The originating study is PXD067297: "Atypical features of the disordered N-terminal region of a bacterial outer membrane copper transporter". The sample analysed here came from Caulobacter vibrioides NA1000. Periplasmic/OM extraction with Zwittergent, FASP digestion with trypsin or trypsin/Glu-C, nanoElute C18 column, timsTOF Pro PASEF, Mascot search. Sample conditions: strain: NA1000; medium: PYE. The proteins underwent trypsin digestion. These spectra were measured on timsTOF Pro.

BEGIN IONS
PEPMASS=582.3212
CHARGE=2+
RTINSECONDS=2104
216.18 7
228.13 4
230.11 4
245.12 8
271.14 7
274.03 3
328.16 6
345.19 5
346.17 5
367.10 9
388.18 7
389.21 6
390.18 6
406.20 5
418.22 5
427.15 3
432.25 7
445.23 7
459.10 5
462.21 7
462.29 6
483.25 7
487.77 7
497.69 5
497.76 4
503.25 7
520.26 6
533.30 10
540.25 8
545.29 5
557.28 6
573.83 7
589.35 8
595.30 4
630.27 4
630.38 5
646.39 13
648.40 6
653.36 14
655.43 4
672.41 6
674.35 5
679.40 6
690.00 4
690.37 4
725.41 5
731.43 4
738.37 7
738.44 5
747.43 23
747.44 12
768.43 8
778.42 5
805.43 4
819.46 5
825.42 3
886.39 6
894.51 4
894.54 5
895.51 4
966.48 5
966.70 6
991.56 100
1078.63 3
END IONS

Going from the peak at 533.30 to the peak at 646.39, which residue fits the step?
The spacing of 113.09 matches leucine or isoleucine (L/I), whose residue mass is 113.08.

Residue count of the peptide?
Length: 11 residues.

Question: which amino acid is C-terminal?
It is arginine (R).

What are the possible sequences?
TAPFTITSGIR
Posterior probability: 0.99
Next best: -

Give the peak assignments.
- y(9)+, 991.56
- y(7)+, 747.43
- y(6)+, 646.39
- y(5)+, 533.30
- y(4)+, 432.25
- y(9)-NH3++, 487.77
- internal PFT-H2O, 328.16
- internal PFT, 346.17
- y(8)+ 13C, 895.51
- y(8)+, 894.51

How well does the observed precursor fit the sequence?
-5.8 ppm, based on a calculated m/z of 582.3246.

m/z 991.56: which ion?
The ion at m/z 991.56 is y(9)+, corresponding to the last 9 residues (PFTITSGIR), charge 1+.